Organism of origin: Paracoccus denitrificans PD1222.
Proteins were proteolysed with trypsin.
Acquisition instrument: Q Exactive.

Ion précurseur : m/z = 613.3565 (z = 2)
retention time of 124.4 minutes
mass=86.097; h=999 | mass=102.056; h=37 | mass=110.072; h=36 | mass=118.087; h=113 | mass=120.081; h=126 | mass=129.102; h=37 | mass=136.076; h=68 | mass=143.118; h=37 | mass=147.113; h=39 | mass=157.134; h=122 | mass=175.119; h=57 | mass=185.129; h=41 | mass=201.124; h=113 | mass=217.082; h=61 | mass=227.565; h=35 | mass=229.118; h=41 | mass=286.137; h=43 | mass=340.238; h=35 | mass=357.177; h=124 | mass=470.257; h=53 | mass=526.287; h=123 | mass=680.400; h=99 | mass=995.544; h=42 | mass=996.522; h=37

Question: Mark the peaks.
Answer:
mz,ion
118.087,y1
229.118,b2
286.137,b3
470.257,b5
680.400,b7
995.544,b10
201.124,a2
157.134,int LA-CO
185.129,int LA
217.082,int TD
357.177,int DGLA
526.287,int PLVTD
86.097,imm. L/I

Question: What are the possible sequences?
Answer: IDGLAPLVTDIV
Probability correct: 98%